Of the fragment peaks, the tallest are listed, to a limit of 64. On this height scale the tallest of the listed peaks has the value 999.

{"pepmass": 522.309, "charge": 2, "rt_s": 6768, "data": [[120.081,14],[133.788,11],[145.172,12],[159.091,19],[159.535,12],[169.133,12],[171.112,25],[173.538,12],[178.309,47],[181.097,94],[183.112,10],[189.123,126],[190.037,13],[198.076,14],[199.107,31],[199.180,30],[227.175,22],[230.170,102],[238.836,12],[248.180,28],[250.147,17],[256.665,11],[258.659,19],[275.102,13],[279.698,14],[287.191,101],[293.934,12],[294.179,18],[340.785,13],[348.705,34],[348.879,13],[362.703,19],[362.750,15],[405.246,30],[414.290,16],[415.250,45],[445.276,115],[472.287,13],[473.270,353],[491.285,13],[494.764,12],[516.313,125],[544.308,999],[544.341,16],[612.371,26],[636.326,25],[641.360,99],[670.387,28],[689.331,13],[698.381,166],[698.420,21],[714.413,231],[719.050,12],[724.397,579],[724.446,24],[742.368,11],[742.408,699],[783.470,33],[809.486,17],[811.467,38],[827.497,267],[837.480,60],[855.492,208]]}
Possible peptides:
- [TMT6plex]-GWAPTLIG, 0.98
Monoisotopic mass: 1042.6014 Da
Bonds covered: 6 of 7
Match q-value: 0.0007
Source protein: Solute carrier family 25 member 3 (Slc25a3, Q8VEM8)
Residues: 117-124
Species: Mus musculus
Observed mass: 1042.603 Da
Specificity: one end was not made by the enzyme
Stretches of unproven order: I7-G8
Peak identities: W immonium at 159.091; y2-H2O at 171.112; int PT-H2O at 181.097; y2 at 189.123; int PT at 199.107; int LI-CO at 199.180; int LI at 227.175; intact tag at 230.170; b1 at 287.191; a2 at 445.276; b2 at 473.270; a3 at 516.313; b3 at 544.308; b4 at 641.360; a5 at 714.413; b5-H2O at 724.397; b5 at 742.408; a6 at 827.497; b6-H2O at 837.480; b6 at 855.492

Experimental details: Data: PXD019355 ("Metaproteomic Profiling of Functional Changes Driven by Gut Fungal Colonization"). The sample derives from Mus musculus. Experimental condition: material: jejunal tissue. The enzyme used for digestion was trypsin. Instrument: Orbitrap Fusion Lumos, HCD.